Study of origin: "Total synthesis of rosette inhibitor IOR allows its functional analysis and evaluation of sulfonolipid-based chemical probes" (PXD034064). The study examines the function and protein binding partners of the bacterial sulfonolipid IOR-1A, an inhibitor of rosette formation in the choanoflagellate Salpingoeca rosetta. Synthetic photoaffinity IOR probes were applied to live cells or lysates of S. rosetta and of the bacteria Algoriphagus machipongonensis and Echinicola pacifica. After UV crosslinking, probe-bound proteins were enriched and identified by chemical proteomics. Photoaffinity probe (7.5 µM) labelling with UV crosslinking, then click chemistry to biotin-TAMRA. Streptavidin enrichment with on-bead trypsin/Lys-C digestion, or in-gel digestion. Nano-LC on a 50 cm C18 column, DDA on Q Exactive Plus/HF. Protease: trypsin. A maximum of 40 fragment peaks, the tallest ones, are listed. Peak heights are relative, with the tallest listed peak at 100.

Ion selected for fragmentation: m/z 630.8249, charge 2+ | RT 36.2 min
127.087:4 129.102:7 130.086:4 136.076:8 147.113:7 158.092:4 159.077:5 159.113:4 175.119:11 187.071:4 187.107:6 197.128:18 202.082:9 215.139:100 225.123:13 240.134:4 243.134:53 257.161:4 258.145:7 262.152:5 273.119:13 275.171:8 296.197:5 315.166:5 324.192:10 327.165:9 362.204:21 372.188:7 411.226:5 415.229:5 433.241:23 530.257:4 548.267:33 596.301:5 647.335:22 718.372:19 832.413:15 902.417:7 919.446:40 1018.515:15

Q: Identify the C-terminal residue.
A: Lysine (K)

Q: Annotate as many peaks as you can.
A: 147.113 y1 +K | 275.171 y2 +Q | 362.204 y3 +S | 433.241 y4 +A | 548.267 y5 +D | 647.335 y6 +V | 718.372 y7 +A | 832.413 y8 +N | 919.446 y9 +S | 1018.515 y10 +V | 243.134 b2 +EL | 129.102 y1-H2O | 130.086 y1-NH3 | 257.161 y2-H2O | 258.145 y2-NH3 | 415.229 y4-H2O | 530.257 y5-H2O | 315.166 y6-H2O²⁺ | 902.417 y9-NH3 | 225.123 b2-H2O | 324.192 b3-H2O | 411.226 b4-H2O | 596.301 b6-H2O | 215.139 a2 | 159.077 int. AS | 159.113 int. VS-CO | 187.071 int. DA | 187.107 int. VS | 202.082 int. SN | 273.119 int. SNA | 372.188 int. VSNA

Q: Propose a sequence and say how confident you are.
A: ELVSNAVDASQK (confidence 99%)

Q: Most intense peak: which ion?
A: m/z: 215.139 | Ion: a2 | Description: the first 2 residues (EL), charge 1+, minus CO